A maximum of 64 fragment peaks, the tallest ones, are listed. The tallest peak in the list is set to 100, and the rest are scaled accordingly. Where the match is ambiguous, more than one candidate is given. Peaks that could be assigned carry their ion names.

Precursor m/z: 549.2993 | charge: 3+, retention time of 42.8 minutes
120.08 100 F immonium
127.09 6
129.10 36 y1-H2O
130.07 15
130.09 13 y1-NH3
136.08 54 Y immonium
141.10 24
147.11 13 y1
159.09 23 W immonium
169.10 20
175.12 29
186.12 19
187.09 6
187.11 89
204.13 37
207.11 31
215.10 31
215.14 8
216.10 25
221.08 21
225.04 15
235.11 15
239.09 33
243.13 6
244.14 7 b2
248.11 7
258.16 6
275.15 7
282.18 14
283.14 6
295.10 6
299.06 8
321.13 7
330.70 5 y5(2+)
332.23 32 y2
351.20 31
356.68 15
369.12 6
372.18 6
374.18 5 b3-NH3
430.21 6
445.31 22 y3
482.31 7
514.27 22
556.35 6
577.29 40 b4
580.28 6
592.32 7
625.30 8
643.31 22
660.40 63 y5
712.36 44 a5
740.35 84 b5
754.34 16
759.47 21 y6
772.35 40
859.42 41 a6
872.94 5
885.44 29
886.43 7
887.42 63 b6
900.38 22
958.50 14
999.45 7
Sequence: SRFWYFVSQLK(cam)K
Reliability: 0.70

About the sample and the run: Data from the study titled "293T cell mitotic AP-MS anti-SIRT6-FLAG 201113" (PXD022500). The material is from Homo sapiens. Conditions of this sample: strain: HEK293T; material: cells; treatment: paclitaxel (mitotic arrest); time: mitosis; medium: DMEM with 10% fetal bovine serum; extract: anti-FLAG immunoprecipitation, in-gel digest. Proteins were proteolysed with trypsin. Acquired on Q Exactive HF with HCD.